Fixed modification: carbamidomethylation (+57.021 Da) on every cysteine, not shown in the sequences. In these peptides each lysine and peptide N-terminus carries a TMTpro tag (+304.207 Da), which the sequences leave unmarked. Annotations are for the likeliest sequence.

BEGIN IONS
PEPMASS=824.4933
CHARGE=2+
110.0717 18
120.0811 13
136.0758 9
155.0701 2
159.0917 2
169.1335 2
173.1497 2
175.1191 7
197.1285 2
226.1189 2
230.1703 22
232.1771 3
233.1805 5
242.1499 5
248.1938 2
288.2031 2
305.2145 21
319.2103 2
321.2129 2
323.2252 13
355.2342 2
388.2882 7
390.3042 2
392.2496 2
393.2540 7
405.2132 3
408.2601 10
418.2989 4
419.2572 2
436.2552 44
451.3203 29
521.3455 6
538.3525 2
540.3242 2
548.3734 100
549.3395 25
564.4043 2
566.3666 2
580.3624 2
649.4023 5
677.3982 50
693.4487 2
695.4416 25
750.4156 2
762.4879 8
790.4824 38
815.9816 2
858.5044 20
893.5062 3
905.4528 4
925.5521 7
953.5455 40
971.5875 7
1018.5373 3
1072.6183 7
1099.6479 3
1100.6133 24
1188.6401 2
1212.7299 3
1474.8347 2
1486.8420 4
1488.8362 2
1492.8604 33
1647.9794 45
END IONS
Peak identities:
451.3203	y1
548.3734	y2
695.4416	y3
858.5044	y4
971.5875	y5
1099.6479	y6
1212.7299	y7
436.2552	b1
549.3395	b2
677.3982	b3
790.4824	b4
953.5455	b5
1100.6133	b6
408.2601	a1
521.3455	a2
649.4023	a3
762.4879	a4
925.5521	a5
1072.6183	a6
815.9816	prec-NH3++
1647.9794	prec
242.1499	int. IQ
355.2342	int. IQI
405.2132	int. QIY
120.0811	Imm-F
136.0758	Imm-Y
305.2145	whole tag
Peptide call: MIQIYFPK
Certainty: confident, 99%
PTMs: only the fixed ones
Chemical formula: C67[13C]14H128N12[15N]4O17S
Monoisotopic mass: 1646.9715 Da
Mass error: +0.3 ppm
Backbone bonds with an ion: 7 of 7
Protein: 28S ribosomal protein S22, mitochondrial isoform X1 (MRPS22, A0A9F2QVY7)
Protein's organism: Python bivittatus
Residues whose order the peaks leave open: none

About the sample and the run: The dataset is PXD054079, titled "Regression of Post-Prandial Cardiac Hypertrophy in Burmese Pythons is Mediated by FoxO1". organism=Python bivittatus. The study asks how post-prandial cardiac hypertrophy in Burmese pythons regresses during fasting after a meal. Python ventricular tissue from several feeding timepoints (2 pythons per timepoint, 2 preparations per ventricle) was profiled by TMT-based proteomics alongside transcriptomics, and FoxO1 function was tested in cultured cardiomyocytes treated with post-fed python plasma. Experimental condition: material: heart ventricle tissue; mixed: pooled feeding timepoints (TMT multiplex). Enzyme used for proteolysis: trypsin. The instrument used was Q Exactive HF-X. The software merged each recognised isotope cluster into one peak at charge 1.